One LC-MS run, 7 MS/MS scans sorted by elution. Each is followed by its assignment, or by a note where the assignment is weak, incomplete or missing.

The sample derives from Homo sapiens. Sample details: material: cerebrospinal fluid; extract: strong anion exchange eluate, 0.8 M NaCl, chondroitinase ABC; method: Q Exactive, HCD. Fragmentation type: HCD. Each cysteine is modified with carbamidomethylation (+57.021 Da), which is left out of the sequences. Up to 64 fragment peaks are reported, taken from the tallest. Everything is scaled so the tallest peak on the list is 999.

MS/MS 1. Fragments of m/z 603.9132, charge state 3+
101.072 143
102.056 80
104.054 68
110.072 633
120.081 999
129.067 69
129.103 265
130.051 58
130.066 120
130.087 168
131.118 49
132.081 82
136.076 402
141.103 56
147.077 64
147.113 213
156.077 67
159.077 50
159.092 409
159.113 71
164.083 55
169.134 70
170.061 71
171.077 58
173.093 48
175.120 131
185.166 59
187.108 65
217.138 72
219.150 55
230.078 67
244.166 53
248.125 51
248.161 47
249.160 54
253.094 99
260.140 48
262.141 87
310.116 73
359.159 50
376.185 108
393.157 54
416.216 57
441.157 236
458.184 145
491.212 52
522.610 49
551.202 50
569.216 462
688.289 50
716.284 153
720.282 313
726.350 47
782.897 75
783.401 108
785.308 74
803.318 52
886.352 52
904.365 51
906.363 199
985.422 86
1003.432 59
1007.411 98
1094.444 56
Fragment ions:
| m/z | ion |
|---|---|
| 101.072 | Imm-Q |
| 104.054 | Imm-M |
| 110.072 | Imm-H |
| 120.081 | Imm-F |
| 129.103 | y1-18 |
| 130.087 | y1-17 |
| 147.113 | y1 |
| 159.092 | Imm-W |
| 230.078 | int(DN) |
| 253.094 | b2 |
| 262.141 | y2 |
| 310.116 | b3 |
| 359.159 | y3-17 |
| 376.185 | y3 |
| 393.157 | b7-18^2 |
| 441.157 | b4 |
| 491.212 | y4 |
| 551.202 | b5-18 |
| 569.216 | b5 |
| 688.289 | a6 |
| 716.284 | b6 |
| 720.282 | y6 |
| 785.308 | b7-18 |
| 803.318 | b7 |
| 886.352 | b8-18 |
| 904.365 | b8 |
| 906.363 | y7 |
| 1007.411 | y8 |
| 1094.444 | y9 |
Peptide: HN(+0.98)GMQFSTWDNDNDK
How sure: 99%
Theoretical neutral mass: 1808.7060 Da | Matched intensity: 66% | Source protein: Fibrinogen gamma chain (FGG, P02679) | Taxon: Homo sapiens | Order taken from the database: H1-N2, D10-N11

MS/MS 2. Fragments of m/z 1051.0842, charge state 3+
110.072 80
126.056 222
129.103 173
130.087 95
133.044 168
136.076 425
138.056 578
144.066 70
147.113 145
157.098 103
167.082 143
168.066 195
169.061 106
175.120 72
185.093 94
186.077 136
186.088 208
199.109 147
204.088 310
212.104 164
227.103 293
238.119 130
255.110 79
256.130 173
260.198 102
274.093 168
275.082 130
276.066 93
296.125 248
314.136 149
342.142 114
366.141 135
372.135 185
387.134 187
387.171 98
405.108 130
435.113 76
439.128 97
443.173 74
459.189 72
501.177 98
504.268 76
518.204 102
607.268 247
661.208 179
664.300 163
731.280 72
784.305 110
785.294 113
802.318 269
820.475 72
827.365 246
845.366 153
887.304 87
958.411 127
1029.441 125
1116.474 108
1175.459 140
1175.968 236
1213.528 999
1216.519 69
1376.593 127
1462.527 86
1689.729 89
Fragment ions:
| m/z | ion |
|---|---|
| 129.103 | y1-18 |
| 130.087 | y1-17 |
| 133.044 | Imm-C(cam) |
| 136.076 | Imm-Y |
| 147.113 | y1 |
| 157.098 | int(SP-28) |
| 167.082 | int(SP-18) |
| 169.061 | b2-17 |
| 185.093 | int(SP) |
| 186.088 | b2 |
| 199.109 | int(PE-28) |
| 212.104 | int(PN) |
| 227.103 | int(PE) |
| 238.119 | int(PSA-18) |
| 255.110 | b3-18 |
| 256.130 | int(PSA) |
| 260.198 | y2 |
| 275.082 | int(NC) |
| 276.066 | int(CD) |
| 296.125 | int(PES-18) |
| 314.136 | int(PES) |
| 342.142 | b4-18 |
| 372.135 | int(PNC) |
| 387.134 | int(PEC) |
| 387.171 | int(PSAM) |
| 405.108 | int(CDE) |
| 435.113 | int(CNC) |
| 439.128 | int(YCD) |
| 443.173 | int(PNCA) |
| 501.177 | int(PECN) |
| 504.268 | y4 |
| 607.268 | y10^2 |
| 661.208 | int(PECNC) |
| 664.300 | y5 |
| 731.280 | b7 |
| 784.305 | b8-18 |
| 785.294 | b8-17 |
| 802.318 | b8 |
| 827.365 | y6 |
| 845.366 | y14^2 |
| 958.411 | y7 |
| 1029.441 | y8 |
| 1116.474 | y9 |
| 1175.459 | y19^2 |
| 1175.968 | y19^2 M+1 |
| 1213.528 | y10 |
| 1376.593 | y11 |
| 1462.527 | b13 |
| 1689.729 | y14 |
Peptide: GQSSPNCAPECNCPESYPSAMYCDELK
How sure: 99%
Theoretical neutral mass: 3150.2133 Da | Matched intensity: 77% | Source protein: Lumican (LUM, P51884) | Taxon: Homo sapiens | Order taken from the database: G1-Q2, S3-C7, P9-C13, P14-S16, D24-E25

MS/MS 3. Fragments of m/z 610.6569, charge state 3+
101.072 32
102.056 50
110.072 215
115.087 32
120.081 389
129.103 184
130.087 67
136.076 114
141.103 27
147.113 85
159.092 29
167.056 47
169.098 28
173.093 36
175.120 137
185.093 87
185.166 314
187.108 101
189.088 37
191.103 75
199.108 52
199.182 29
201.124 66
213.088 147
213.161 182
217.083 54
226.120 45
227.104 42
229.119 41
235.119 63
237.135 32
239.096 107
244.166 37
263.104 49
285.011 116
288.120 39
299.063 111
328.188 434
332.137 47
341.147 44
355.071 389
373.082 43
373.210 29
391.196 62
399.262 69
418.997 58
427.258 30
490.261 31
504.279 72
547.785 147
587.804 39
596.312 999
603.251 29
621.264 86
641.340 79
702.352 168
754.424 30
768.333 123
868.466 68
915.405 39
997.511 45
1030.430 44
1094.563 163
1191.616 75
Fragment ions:
| m/z | ion |
|---|---|
| 102.056 | Imm-E |
| 110.072 | Imm-H |
| 175.120 | y1 |
| 185.093 | int(PD-28) |
| 185.166 | a2 |
| 189.088 | int(SE-28) |
| 199.108 | int(PE-28) |
| 201.124 | int(LS) |
| 213.088 | int(PD) |
| 213.161 | b2 |
| 217.083 | int(SE) |
| 227.104 | int(PE) |
| 229.119 | int(LD) |
| 328.188 | b3 |
| 341.147 | int(PEN) |
| 391.196 | y3 |
| 399.262 | a4 |
| 427.258 | b4 |
| 504.279 | y4 |
| 547.785 | y9^2 |
| 587.804 | y10-17^2 |
| 596.312 | y10^2 |
| 641.340 | y5 |
| 702.352 | y12^2 |
| 754.424 | y6 |
| 868.466 | y7 |
| 997.511 | y8 |
| 1094.563 | y9 |
| 1191.616 | y10 |
Peptide: VLDVPDPPENLHLSER
How sure: 99%
Theoretical neutral mass: 1828.9319 Da | Matched intensity: 59% | Source protein: Neural cell adhesion molecule L1-like protein (CHL1, O00533) | Taxon: Homo sapiens | Order taken from the database: V1-L2, P5-D6, S14-E15

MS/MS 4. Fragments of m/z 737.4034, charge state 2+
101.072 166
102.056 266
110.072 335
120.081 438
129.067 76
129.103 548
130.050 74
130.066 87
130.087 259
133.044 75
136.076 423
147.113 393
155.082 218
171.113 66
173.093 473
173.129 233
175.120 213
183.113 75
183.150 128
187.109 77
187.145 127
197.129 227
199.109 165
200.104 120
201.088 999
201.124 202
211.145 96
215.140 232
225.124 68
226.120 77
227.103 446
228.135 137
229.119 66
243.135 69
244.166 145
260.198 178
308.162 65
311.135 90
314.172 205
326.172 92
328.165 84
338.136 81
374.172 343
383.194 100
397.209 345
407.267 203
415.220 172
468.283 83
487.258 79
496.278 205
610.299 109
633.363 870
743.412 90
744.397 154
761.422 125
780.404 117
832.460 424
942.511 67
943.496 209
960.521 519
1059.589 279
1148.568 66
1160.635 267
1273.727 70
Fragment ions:
| m/z | ion |
|---|---|
| 101.072 | Imm-Q |
| 102.056 | Imm-E |
| 120.081 | Imm-F |
| 129.103 | y1-18 |
| 130.087 | y1-17 |
| 147.113 | y1 |
| 173.093 | a2 |
| 173.129 | int(TV-28) |
| 183.113 | int(TV-18) |
| 187.145 | int(LT-28) |
| 197.129 | int(LT-18) |
| 199.109 | int(PE-28) |
| 200.104 | int(QA) |
| 201.088 | b2 |
| 201.124 | int(TV) |
| 215.140 | int(LT) |
| 225.124 | int(EL-18) |
| 226.120 | int(QP) |
| 227.103 | int(PE) |
| 228.135 | int(VQ) |
| 243.135 | int(EL) |
| 260.198 | y2 |
| 314.172 | b3 |
| 328.165 | int(QAQ) |
| 374.172 | int(PEF) |
| 397.209 | b4-18 |
| 407.267 | y3 |
| 415.220 | b4 |
| 487.258 | int(PEFL) |
| 496.278 | b5-18 |
| 633.363 | y5 |
| 743.412 | y6-18 |
| 744.397 | y6-17 |
| 761.422 | y6 |
| 832.460 | y7 |
| 942.511 | y8-18 |
| 943.496 | y8-17 |
| 960.521 | y8 |
| 1059.589 | y9 |
| 1160.635 | y10 |
| 1273.727 | y11 |
Peptide: AELTVQAQPEFLK
How sure: 99%
Theoretical neutral mass: 1472.7875 Da | Matched intensity: 79% | Source protein: Neogenin (NEO1, Q92859) | Taxon: Homo sapiens | Order taken from the database: A1-E2, P9-E10

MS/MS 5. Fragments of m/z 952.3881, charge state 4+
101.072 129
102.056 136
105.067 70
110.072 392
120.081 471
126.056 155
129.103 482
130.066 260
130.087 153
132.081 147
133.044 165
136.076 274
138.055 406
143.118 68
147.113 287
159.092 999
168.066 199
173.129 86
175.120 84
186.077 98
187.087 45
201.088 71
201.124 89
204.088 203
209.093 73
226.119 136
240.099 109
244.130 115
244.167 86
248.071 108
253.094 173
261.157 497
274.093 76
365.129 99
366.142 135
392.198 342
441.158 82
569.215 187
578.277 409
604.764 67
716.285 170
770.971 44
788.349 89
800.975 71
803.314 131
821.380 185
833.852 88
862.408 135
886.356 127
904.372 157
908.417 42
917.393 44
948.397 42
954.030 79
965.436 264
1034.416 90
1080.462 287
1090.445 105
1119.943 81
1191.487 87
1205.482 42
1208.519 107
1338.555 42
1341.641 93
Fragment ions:
| m/z | ion |
|---|---|
| 101.072 | Imm-Q |
| 102.056 | Imm-E |
| 110.072 | Imm-H |
| 120.081 | Imm-F |
| 129.103 | y1-18 |
| 130.087 | y1-17 |
| 133.044 | Imm-C(cam) |
| 147.113 | y1 |
| 159.092 | Imm-W |
| 201.088 | int(AE) |
| 244.130 | y2-17 |
| 253.094 | b2 |
| 261.157 | y2 |
| 392.198 | y3 |
| 441.158 | b4 |
| 569.215 | b5 |
| 578.277 | y4 |
| 604.764 | y10^2 |
| 716.285 | b6 |
| 803.314 | b7 |
| 821.380 | y6 |
| 886.356 | b8-18 |
| 904.372 | b8 |
| 908.417 | y7 |
| 965.436 | y8 |
| 1034.416 | b17^2 |
| 1080.462 | y9 |
| 1090.445 | b9 |
| 1119.943 | b19^2 |
| 1191.487 | y10-17 |
| 1205.482 | b10 |
| 1208.519 | y10 |
Peptide: HN(+0.98)GMQFSTWDNDNDKFEGNCAEQDGSGWWMNK
How sure: 99%
Theoretical neutral mass: 3805.4893 Da | Matched intensity: 65% | Source protein: Fibrinogen gamma chain (FGG, P02679) | Taxon: Homo sapiens | Order taken from the database: H1-N2, G3-M4, N11-E17, G18-N19, C20-E22, G27-W28

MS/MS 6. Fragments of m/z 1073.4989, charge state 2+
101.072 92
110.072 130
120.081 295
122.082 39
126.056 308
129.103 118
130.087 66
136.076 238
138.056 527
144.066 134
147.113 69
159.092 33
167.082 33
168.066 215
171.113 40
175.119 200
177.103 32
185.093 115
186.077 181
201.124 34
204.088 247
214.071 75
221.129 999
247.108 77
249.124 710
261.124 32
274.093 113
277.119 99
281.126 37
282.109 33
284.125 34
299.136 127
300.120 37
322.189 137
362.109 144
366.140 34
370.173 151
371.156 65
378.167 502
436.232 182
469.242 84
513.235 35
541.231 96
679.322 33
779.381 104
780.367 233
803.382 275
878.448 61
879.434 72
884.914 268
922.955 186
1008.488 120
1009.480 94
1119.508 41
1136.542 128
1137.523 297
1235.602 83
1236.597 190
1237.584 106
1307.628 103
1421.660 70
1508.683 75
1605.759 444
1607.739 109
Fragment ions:
| m/z | ion |
|---|---|
| 101.072 | Imm-Q |
| 120.081 | Imm-F |
| 136.076 | Imm-Y |
| 167.082 | int(PS-18) |
| 171.113 | int(AV) |
| 175.119 | y1 |
| 185.093 | int(PS) |
| 201.124 | int(VT) |
| 221.129 | a2 |
| 249.124 | b2 |
| 261.124 | int(YP) |
| 277.119 | int(FE) |
| 281.126 | int(PSN-18) |
| 299.136 | int(PSN) |
| 322.189 | y2 |
| 370.173 | int(PSNA) |
| 378.167 | b3 |
| 436.232 | y3 |
| 469.242 | int(PSNAV) |
| 513.235 | a4 |
| 541.231 | b4 |
| 679.322 | y5 |
| 780.367 | y6 |
| 803.382 | y14^2 |
| 879.434 | y7 |
| 884.914 | y15^2 |
| 1119.508 | y9-18 |
| 1137.523 | y9 |
| 1236.597 | y10 |
| 1307.628 | y11 |
| 1421.660 | y12 |
| 1605.759 | y14 |
Peptide: TFEYPSNAVEEVTQN(+0.98)NFR
How sure: 80%
Close rivals: TFEYPSNAVEEVTQ(+0.98)NNFR [15%]
Source protein: Inter-alpha-trypsin inhibitor heavy chain H4 (ITIH4, Q14624) | Taxon: Homo sapiens

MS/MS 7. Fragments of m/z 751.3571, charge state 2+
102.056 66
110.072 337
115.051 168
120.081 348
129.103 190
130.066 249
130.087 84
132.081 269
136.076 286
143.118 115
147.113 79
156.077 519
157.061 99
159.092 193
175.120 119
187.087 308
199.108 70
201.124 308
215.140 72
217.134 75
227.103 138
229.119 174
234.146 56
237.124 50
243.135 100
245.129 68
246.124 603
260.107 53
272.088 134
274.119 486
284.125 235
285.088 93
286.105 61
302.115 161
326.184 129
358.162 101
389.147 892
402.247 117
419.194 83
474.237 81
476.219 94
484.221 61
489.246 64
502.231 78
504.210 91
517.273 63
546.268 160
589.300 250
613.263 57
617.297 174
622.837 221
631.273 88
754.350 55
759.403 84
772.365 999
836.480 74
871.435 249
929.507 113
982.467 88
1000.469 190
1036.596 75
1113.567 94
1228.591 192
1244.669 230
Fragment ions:
| m/z | ion |
|---|---|
| 102.056 | Imm-E |
| 110.072 | Imm-H |
| 136.076 | Imm-Y |
| 156.077 | y1 |
| 159.092 | Imm-W |
| 199.108 | int(PE-28) |
| 201.124 | int(DI-28) |
| 215.140 | int(IE-28) |
| 227.103 | int(PE) |
| 229.119 | int(DI) |
| 243.135 | int(IE) |
| 246.124 | a2 |
| 274.119 | b2 |
| 284.125 | int(PEG) |
| 302.115 | int(WD) |
| 326.184 | y3 |
| 358.162 | int(DIE) |
| 389.147 | b3 |
| 474.237 | a4 |
| 484.221 | b4-18 |
| 489.246 | y4 |
| 502.231 | b4 |
| 504.210 | int(PEGYG) |
| 546.268 | y5 |
| 613.263 | b5-18 |
| 617.297 | int(PEGYGI) |
| 631.273 | b5 |
| 754.350 | y7-18 |
| 772.365 | y7 |
| 871.435 | y8 |
| 982.467 | y9-18 |
| 1000.469 | y9 |
| 1113.567 | y10 |
| 1228.591 | y11 |
Peptide: SWDIEVPEGYGIH
How sure: 99%
Theoretical neutral mass: 1500.6885 Da | Matched intensity: 65% | Source protein: Complement C1s subcomponent (C1S, P09871) | Taxon: Homo sapiens | Order taken from the database: S1-W2, P7-E8, G11-I12